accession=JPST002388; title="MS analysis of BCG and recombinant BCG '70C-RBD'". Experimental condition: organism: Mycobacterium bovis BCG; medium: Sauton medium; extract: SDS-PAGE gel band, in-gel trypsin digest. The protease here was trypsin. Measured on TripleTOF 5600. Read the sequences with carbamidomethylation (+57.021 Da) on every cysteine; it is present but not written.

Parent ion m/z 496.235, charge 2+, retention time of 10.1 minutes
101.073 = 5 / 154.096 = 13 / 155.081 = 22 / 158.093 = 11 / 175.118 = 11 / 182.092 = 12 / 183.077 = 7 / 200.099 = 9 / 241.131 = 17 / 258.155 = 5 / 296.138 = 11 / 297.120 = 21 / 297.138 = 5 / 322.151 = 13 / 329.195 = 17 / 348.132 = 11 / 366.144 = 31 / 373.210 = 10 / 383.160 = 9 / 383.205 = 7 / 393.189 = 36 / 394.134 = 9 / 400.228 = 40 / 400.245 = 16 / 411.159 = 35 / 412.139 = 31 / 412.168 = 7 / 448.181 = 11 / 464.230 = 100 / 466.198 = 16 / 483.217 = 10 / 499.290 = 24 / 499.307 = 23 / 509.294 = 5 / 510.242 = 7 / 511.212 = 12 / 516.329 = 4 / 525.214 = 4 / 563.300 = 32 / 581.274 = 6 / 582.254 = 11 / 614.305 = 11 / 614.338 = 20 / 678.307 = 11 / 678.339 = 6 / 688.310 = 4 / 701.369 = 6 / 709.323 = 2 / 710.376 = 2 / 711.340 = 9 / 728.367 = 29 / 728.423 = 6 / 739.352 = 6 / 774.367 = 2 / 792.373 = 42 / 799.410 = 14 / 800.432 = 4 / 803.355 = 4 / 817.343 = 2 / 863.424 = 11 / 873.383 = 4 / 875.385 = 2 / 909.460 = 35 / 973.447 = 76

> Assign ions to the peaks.
158.093: y1-NH3, 175.118: y1, 182.092: b2-H2O, 183.077: b2-NH3, 200.099: b2, 258.155: y2-CH4SO, 296.138: b3-H2O, 297.120: b3-NH3, 322.151: y2, 393.189: y3, 400.228: y4-CH4SO, 411.159: b4-H2O, 412.139: b4-NH3, 464.230: y4, 511.212: b5-NH3, 563.300: y5, 581.274: b6-H2O, 582.254: b6-NH3, 728.367: y7-CH4SO, 774.367: y7-H2O, 792.373: y7, 817.343: b8

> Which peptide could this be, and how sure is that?
QANDVAAM[Oxidation]R
Chance of being right: 0.99

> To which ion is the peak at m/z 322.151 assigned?
The identity of the m/z 322.151 peak is y2: the last 2 residues (MR), charge 1+.

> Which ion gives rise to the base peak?
The identity of the m/z 464.230 peak is y4: the last 4 residues (AAMR), charge 1+.